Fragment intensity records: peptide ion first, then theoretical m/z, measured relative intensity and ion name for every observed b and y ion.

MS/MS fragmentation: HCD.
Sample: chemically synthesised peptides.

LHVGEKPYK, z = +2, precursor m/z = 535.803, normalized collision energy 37
147.113 14 y1
251.150 100 b2
310.176 12 y2
350.219 20 b3
381.219 1 b7++
407.229 62 y3
410.732 1 y7++
462.751 1 b8++
479.261 30 y8++
535.324 14 y4
536.283 5 b5
664.366 4 y5
664.378 4 b6
721.388 32 y6
761.430 1 b7
820.456 41 y7
924.494 1 b8
957.515 2 y8

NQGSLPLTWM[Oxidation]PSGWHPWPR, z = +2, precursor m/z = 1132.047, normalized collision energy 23
243.109 6 b2
272.172 22 y2
387.162 7 b4
500.246 11 b5
555.304 78 y4
692.363 35 y5
882.427 100 y14++
938.969 22 y15++
982.485 8 y16++
997.510 8 b9
1010.996 32 y17++
1119.548 63 y9
1144.546 33 b10
1266.584 20 y10
1452.663 9 y11
1708.790 9 b15
1763.848 10 y14

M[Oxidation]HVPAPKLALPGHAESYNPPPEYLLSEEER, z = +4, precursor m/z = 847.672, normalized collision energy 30
175.119 6 y1
285.102 27 b2
304.162 9 y2
384.170 70 b3
433.204 2 y3
481.268 3 b9++
522.613 2 b15+++
537.810 6 b10++
551.624 3 b16+++
552.260 13 b5
562.247 6 y4
584.280 5 y9++
605.979 2 b17+++
632.806 8 y10++
643.993 33 b18+++
649.279 31 y5
676.344 9 b19+++
681.333 65 y11++
683.377 3 b13++
718.895 2 b14++
729.859 97 y12++
762.363 35 y6
777.408 2 b7
783.417 10 b15++
826.932 6 b16++
838.414 3 b23+++
875.447 16 y7
908.464 11 b17++
965.486 100 b18++
1014.012 8 b19++
1038.510 16 y8
1074.613 12 b10
1167.553 7 y9
1175.586 2 b22++
1257.118 2 b23++
1264.606 63 y10
1361.658 42 y11
1458.711 10 y12

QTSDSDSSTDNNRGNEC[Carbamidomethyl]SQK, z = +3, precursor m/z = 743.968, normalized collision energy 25
147.113 3 y1
230.114 32 b2
275.171 1 y2
317.146 2 b3
362.203 1 y3
432.173 2 b4
489.725 3 y8++
522.234 4 y4
546.746 5 y9++
603.768 16 y10++
634.231 2 b6
651.277 2 y5
661.281 19 y11++
711.805 34 y12++
733.293 13 b14++
755.321 64 y13++
790.314 5 b15++
798.837 100 y14++
822.341 4 y7
854.836 1 b16++
856.350 74 y15++
899.866 85 y16++
957.380 32 y17++
1000.896 94 y18++
1024.370 1 b10
1042.396 2 b19++
1051.420 15 y19++
1206.528 1 y10

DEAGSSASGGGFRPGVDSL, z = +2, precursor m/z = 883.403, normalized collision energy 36
132.102 3 y1
219.134 7 y2
245.077 100 b2
316.114 33 b3
334.161 2 y3
373.135 22 b4
460.167 8 b5
490.251 1 y5
547.199 3 b6
587.304 44 y6
618.237 2 b7
705.269 1 b8
743.405 17 y7
890.473 8 y8
947.495 14 y9
1004.516 22 y10
1061.537 58 y11
1148.569 79 y12
1179.503 11 b13
1219.607 32 y13
1306.639 27 y14
1393.671 9 y15
1432.645 2 b16
1450.692 9 y16
1521.729 2 y17

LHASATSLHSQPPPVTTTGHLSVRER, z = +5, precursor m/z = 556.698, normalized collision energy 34
175.119 8 y1
251.150 24 b2
280.169 1 y4++
291.156 1 b6++
299.507 1 y7+++
304.162 1 y2
318.514 1 y8+++
322.187 5 b3
352.197 2 y9+++
378.528 2 b11+++
380.227 2 y6++
385.879 2 y10+++
409.219 1 b4
410.879 2 b12+++
419.562 1 y11+++
443.230 3 b13+++
448.757 5 y7++
459.743 4 b9++
477.267 15 y8++
480.257 1 b5
503.259 4 b10++
517.286 4 y14+++
527.791 23 y9++
542.286 1 b16+++
549.637 2 y15+++
567.289 100 b11++
578.315 30 y10++
581.304 1 b6
615.815 16 b12++
621.334 2 y17+++
628.839 61 y11++
646.363 1 y5
664.341 3 b13++
668.336 2 b7
674.345 1 b20+++
678.373 13 y12++
726.900 19 y13++
775.426 4 y14++
781.420 2 b8
823.952 3 y15++
953.528 1 y8
1133.570 2 b11

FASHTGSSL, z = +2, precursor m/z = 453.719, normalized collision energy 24
110.071 1 imm. H
132.102 51 y1
219.113 26 b2
219.134 36 y2
301.140 1 b6++
306.166 2 y3
344.656 3 b7++
363.187 2 y4
380.185 1 y8++
388.172 11 b8++
443.204 5 b4
464.235 6 y5
544.251 7 b5
601.273 10 b6
688.305 100 b7
688.326 100 y7
759.363 40 y8
775.337 61 b8

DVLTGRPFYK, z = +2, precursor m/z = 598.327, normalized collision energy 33
147.113 33 y1
215.103 98 b2
310.176 20 y2
328.187 18 b3
384.214 2 y6++
429.234 5 b4
434.737 19 y7++
457.245 2 y3
491.279 93 y8++
525.274 1 b9++
540.814 19 y9++
554.297 13 y4
642.357 9 b6
710.398 3 y5
739.410 1 b7
767.420 43 y6
868.468 100 y7
886.478 13 b8
981.552 68 y8
1049.542 10 b9

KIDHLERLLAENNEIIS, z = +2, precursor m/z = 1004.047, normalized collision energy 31
110.071 1 imm. H
219.134 4 y2
242.186 1 b2
357.213 11 b3
494.272 5 b4
559.838 2 b9++
595.356 4 b10++
607.356 5 b5
659.878 5 b11++
689.346 1 y6
716.899 8 b12++
736.399 3 b6
773.920 21 b13++
838.442 100 b14++
892.500 3 b7
894.984 56 b15++
951.526 21 b16++
1005.584 4 b8
1118.668 12 b9
1189.705 6 b10
1318.748 6 b11
1400.738 2 y12
1432.791 3 b12
1513.822 2 y13
1546.834 1 b13
1650.881 2 y14
1675.876 3 b14
1788.960 1 b15

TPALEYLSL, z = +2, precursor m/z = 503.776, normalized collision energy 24
132.102 67 y1
199.108 7 b2
219.134 100 y2
383.229 10 b4
495.281 19 y4
512.271 16 b5
675.335 45 b6
788.419 57 b7
875.451 22 b8

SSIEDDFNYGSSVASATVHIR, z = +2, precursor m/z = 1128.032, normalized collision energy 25
175.119 18 y1
288.155 4 b3
288.203 16 y2
417.198 7 b4
425.262 46 y3
524.330 17 y4
532.225 4 b5
625.378 24 y5
647.252 17 b6
696.415 15 y6
731.376 4 y14++
783.447 37 y7
794.320 8 b7
804.910 13 y15++
854.484 54 y8
862.424 21 y16++
908.363 9 b8
919.937 15 y17++
953.553 15 y9
984.458 14 y18++
1040.585 27 y10
1040.977 7 b20++
1041.000 7 y19++
1071.427 25 b9
1127.617 17 y11
1184.638 100 y12
1215.480 5 b11
1347.702 44 y13
1401.580 4 b13
1461.745 30 y14
1472.618 4 b14
1608.813 12 y15
1967.862 6 b19
1967.909 6 y18

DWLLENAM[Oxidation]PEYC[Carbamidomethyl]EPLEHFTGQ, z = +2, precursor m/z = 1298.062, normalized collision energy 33
147.076 8 y1
204.098 3 y2
302.114 100 b2
415.198 44 b3
528.282 5 b4
589.273 19 y5
657.324 5 b5
718.315 4 y6
842.404 9 b7
928.452 18 y8

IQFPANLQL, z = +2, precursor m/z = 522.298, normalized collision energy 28
132.102 23 y1
242.150 94 b2
260.160 21 y2
373.245 3 y3
389.218 25 b3
486.271 5 b4
557.308 9 b5
655.377 13 y6
671.351 100 b6
784.435 27 b7
802.446 19 y7
912.494 10 b8

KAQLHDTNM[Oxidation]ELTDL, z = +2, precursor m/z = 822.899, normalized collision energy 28
132.102 3 y1
200.139 4 b2
247.129 12 y2
328.198 5 b3
348.177 15 y3
441.282 11 b4
454.733 3 b8++
461.261 5 y4
528.251 19 b9++
578.341 19 b5
590.303 1 y5
592.772 100 b10++
649.314 81 b11++
693.368 14 b6
699.838 41 b12++
737.339 2 y6
757.351 74 b13++
794.416 8 b7
908.458 9 b8
1055.494 6 b9
1067.456 1 y9
1184.536 11 b10
1204.515 3 y10
1297.620 10 b11